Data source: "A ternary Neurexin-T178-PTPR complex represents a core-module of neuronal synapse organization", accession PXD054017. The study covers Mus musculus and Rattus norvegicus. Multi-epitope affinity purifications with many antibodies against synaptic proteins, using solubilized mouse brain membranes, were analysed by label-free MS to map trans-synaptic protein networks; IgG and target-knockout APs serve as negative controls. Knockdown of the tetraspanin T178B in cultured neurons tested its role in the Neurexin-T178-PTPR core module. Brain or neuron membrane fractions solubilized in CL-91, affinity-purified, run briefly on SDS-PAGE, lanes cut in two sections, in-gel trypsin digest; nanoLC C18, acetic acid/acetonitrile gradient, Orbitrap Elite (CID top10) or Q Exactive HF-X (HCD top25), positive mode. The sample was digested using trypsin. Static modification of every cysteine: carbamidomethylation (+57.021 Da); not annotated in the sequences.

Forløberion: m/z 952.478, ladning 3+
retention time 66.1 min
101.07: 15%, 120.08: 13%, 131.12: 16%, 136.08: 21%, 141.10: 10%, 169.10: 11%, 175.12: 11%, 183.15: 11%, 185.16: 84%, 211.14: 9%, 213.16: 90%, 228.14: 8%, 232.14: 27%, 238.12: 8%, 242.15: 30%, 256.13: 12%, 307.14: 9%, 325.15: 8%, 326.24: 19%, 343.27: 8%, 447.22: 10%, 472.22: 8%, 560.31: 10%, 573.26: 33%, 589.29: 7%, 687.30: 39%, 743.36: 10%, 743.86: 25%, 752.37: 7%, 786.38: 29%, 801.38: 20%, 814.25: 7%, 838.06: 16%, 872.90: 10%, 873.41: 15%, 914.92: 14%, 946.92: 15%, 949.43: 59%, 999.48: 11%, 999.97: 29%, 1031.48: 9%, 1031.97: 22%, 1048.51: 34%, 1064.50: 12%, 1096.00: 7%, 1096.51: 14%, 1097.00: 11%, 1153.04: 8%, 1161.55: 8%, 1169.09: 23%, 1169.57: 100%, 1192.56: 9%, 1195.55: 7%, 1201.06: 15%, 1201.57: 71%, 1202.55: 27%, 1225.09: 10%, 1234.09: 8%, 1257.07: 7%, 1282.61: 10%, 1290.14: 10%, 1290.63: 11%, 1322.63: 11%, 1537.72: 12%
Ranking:
1. LTYSIVGSQIQGAPASSFVYVNPEDGR	0.90
Theoretical neutral mass: 2854.4137 Da
Backbone bonds with an ion: 10 of 26
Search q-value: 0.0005
Fragment annotation: y1 at 175.12, y2 at 232.14, y5 at 573.26, y6 at 687.30, y7 at 786.38, y8 at 949.43, y9 at 1048.51, y10 at 1195.55, y11 at 1282.61, y14 at 1537.72, y9-NH3 at 1031.48, y10-H2O^2 at 589.29, b4-H2O at 447.22, b5-H2O at 560.31, internal-PAS-H2O at 238.12, internal-PAS at 256.13, imm Q at 101.07, imm F at 120.08, imm Y at 136.08